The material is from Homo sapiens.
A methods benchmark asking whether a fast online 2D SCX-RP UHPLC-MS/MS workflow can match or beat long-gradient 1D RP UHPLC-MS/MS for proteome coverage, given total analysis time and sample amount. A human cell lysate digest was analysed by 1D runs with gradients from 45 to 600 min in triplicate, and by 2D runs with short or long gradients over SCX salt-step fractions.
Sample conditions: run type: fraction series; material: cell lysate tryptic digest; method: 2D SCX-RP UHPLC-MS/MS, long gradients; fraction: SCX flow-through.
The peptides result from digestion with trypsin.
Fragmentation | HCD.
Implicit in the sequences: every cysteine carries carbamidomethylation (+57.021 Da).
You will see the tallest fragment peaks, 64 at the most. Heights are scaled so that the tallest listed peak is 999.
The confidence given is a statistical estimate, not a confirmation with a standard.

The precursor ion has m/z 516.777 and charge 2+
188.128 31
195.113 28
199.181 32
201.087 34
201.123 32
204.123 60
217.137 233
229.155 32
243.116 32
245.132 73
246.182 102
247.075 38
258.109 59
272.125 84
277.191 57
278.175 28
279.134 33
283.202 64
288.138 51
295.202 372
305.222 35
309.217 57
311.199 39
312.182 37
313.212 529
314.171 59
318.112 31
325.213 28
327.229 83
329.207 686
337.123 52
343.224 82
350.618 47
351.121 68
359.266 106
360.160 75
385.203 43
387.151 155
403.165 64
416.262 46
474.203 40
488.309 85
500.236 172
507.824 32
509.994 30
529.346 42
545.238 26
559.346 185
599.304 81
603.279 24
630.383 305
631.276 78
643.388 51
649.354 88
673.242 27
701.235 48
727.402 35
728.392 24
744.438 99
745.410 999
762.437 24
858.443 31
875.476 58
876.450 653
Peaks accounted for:
m/z 246.182: y2 +VK
m/z 359.266: y3 +L
m/z 488.309: y4 +E
m/z 559.346: y5 +A
m/z 630.383: y6 +A
m/z 745.410: y7 +D
m/z 876.450: y8 +M
m/z 288.138: b2 +[Carbamyl]-LM
m/z 403.165: b3 +D
m/z 474.203: b4 +A
m/z 545.238: b5 +A
m/z 229.155: y2-NH3
m/z 727.402: y7-H2O
m/z 858.443: y8-H2O
m/z 258.109: int. DAA
m/z 272.125: int. AAE
m/z 314.171: int. AEL
m/z 318.112: int. MDA
m/z 387.151: int. DAAE
Candidate: [Carbamyl]-LMDAAELVK (confidence 0.99)
Formula: C44H77N11O15S
Share of listed intensity explained: 44%
Bond coverage: 7 of 8
Protein match: CWF19-like protein 1 (CWF19L1, Q69YN2)
Position in protein: 248-256
Taxon: Homo sapiens
Stretches of unproven order: V8-K9